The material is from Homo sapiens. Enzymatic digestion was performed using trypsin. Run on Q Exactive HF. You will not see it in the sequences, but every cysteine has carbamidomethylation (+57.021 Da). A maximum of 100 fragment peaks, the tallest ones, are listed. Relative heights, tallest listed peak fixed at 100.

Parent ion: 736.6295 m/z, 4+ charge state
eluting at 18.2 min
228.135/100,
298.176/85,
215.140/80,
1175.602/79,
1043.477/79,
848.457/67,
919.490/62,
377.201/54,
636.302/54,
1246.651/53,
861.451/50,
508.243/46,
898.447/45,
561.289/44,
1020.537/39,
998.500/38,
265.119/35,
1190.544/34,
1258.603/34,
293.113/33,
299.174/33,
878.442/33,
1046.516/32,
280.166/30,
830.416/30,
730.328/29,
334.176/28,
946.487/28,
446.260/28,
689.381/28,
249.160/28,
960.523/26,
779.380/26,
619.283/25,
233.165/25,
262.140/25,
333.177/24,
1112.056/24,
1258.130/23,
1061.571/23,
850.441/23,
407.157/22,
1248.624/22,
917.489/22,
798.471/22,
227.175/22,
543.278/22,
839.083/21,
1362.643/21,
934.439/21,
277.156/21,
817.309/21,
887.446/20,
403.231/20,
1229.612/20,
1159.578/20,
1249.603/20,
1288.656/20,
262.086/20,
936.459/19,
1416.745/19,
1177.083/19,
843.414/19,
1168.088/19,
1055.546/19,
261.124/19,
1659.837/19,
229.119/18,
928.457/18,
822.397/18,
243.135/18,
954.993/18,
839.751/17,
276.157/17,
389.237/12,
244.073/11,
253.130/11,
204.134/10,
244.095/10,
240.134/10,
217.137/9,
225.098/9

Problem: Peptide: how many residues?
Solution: Length: 25 residues.

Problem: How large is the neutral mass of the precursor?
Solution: In daltons, 2942.489, from (m/z − 1.00728) × 4.

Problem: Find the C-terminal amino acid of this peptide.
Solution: That is lysine (K).

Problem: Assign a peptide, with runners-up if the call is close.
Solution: LTTLYENLSIHNQQLEEEVKDLADK (99%)

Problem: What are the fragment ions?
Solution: b2 at 215.140; y2 at 262.140; b3-H2O at 298.176; y3 at 333.177; int. YEN at 407.157; y4 at 446.260; y5-H2O at 543.278; y5 at 561.289; y6 at 689.381; y21+++ at 839.083; y15++ at 898.447; y8 at 917.489; y16-NH3++ at 946.487; y16++ at 954.993; y17++ at 998.500; y9 at 1046.516; y19++ at 1112.056; y20-NH3++ at 1168.088; y10 at 1175.602; b21++ at 1249.603; y21++ at 1258.130; y11 at 1288.656; y12 at 1416.745
Probable co-eluting peptide: NLANTVTEEILEK, 2+, precursor 737.39. Ions: b2 at 228.135; y2 at 276.157; b3 at 299.174; y3 at 389.237; y7 at 861.451; y8 at 960.523; y9 at 1061.571; y11 at 1246.651